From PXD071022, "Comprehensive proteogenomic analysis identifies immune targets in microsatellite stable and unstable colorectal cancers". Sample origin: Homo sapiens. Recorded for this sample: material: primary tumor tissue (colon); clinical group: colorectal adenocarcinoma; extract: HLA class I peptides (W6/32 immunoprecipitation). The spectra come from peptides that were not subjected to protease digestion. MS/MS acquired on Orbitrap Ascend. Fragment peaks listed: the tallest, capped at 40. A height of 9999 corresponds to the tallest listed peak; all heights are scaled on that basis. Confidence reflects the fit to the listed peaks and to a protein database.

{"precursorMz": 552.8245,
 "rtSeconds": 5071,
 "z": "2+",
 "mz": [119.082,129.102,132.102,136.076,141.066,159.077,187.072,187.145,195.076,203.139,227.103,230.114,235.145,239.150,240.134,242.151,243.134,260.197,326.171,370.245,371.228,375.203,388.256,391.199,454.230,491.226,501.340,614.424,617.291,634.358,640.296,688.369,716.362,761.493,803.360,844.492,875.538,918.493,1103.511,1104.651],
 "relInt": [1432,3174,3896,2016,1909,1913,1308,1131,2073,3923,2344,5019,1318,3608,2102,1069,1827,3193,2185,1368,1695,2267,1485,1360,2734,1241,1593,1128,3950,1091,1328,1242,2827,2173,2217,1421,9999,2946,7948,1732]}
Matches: {"TQNFLIQKI": "99%"}
Monoisotopic mass: 1103.6339 Da | Precursor error: +0.5 ppm | Bond coverage: 7 of 8 | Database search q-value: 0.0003 | Protein match: B-cell lymphoma/leukemia 10 (BCL10, O95999) | Location: 91-99 | Protein's organism: Homo sapiens | Measured neutral mass: 1103.634 Da | Residues whose order the peaks leave open: T1-Q2
Peak identities: y1 (132.102), b2 (230.114), y2 (260.197), y3-H2O (370.245), y3-NH3 (371.228), int(NFL) (375.203), y3 (388.256), b4 (491.226), y4 (501.340), y5 (614.424), y6 (761.493), y7 (875.538)